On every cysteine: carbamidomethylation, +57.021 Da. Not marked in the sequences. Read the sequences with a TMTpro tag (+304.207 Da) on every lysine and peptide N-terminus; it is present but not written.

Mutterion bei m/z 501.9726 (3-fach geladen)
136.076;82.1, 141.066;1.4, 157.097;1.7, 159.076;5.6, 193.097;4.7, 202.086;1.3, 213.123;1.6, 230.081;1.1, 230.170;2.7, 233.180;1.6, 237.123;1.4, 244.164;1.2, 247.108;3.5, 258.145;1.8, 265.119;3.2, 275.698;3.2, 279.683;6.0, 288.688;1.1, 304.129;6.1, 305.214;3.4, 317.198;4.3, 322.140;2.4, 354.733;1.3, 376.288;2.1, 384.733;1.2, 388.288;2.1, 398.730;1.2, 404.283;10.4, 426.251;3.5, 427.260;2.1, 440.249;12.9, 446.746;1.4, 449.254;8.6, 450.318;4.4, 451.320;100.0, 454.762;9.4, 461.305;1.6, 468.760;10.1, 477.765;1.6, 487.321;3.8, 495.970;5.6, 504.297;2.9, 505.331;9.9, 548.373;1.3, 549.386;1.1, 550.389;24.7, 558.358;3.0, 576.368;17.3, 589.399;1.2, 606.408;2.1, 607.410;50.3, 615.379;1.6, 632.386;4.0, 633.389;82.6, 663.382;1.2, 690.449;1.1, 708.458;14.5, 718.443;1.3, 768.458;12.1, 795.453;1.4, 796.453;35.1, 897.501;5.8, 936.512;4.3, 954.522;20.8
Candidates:
1. VTAGYTGVK	99%
Elemental formula: C56[13C]14H116N12[15N]4O19 | Explained intensity: 84% | Bonds covered: 8 of 8 | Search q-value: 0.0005 | Protein: Microtubule-actin cross-linking factor 1, isoforms 1/2/3/4 (Macf1, Q9QXZ0) | Location: 207-215 | Organism: Mus musculus | Measured neutral mass: 1502.896 Da
Peaks accounted for:
y1 451.320
y2 550.389
y2(2+) 275.698
y3 607.410
y4 708.458
y4(2+) 354.733
b1 404.283
b2 505.331
b3 576.368
b4 633.389
b5 796.453
b6 897.501
b7 954.522
y3-18 589.399
y4-18 690.449
y5-18(2+) 427.260
b2-18 487.321
b3-18 558.358
b4-18 615.379
b7-18 936.512
a1 376.288
a3 548.373
a5 768.458
precursor-18(3+) 495.970
internal-TG-18 141.066
internal-GV 157.097
internal-TG 159.076
internal-YT-28 237.123
internal-YT-18 247.108
internal-TGV 258.145
internal-YT 265.119
internal-GYT-18 304.129
internal-GYT 322.140
imm Y 136.076
tag ion 305.214

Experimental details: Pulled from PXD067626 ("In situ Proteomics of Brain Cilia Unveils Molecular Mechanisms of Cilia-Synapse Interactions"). Sample species: Mus musculus. Proximity biotinylation with an Arl13b-TurboID knock-in mouse was used to map the proteome of primary cilia in brain and compare it with kidney cilia. Streptavidin-enriched biotinylated proteins from TurboID and control tissues were quantified by multiplexed TMTpro proteomics after high-pH fractionation. Sample conditions: extract: streptavidin-enriched biotinylated proteins; fraction: fraction 8. The protein sample was treated with trypsin for digestion. Ion dissociation was performed by HCD.